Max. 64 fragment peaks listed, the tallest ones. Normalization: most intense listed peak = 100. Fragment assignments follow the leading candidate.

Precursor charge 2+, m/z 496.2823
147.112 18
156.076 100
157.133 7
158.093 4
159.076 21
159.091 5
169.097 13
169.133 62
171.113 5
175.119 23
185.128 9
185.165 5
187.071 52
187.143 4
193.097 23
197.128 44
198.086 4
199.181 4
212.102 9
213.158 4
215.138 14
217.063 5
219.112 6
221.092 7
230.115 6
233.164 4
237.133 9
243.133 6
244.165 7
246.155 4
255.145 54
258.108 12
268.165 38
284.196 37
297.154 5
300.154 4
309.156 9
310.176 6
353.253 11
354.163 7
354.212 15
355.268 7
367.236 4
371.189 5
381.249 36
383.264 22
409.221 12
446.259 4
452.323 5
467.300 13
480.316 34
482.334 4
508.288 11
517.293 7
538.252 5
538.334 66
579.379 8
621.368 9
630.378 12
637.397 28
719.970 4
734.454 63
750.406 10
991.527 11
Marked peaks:
  156.076 y_1 +H
  255.145 y_2 +V
  354.212 y_3 +V
  467.300 y_4 +L
  538.334 y_5 +A
  637.397 y_6 +V
  734.454 y_7 +P
  187.071 b_2 +AD
  258.108 b_3 +A
  237.133 y_2-H2O
  159.076 a_2
  230.115 a_3
  157.133 AL-CO internal
  169.097 AP internal
  169.133 PV-CO internal
  171.113 VA internal
  185.128 AL internal
  185.165 LV-CO internal
  197.128 PV internal
  213.158 LV internal
  268.165 APV internal
  284.196 VAL internal
  381.249 PVAL internal
  383.264 VALV internal
  480.316 PVALV internal
Rank 1: ADAPVALVVH, probability 99%
Theoretical neutral mass: 990.5498 Da
Precursor error: +0.2 ppm
Organism: Homo sapiens
Cleavage: one end was not made by the enzyme

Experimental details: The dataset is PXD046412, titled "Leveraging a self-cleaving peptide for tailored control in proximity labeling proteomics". In terms of species, the sample is from Homo sapiens. Experimental condition: material: cells; extract: streptavidin pull-down of biotinylated proteins. Proteolytic enzyme: trypsin. The instrument in this experiment was Q Exactive HF. Multiply charged fragments may be listed at their singly charged m/z, since the data were charge-deconvoluted.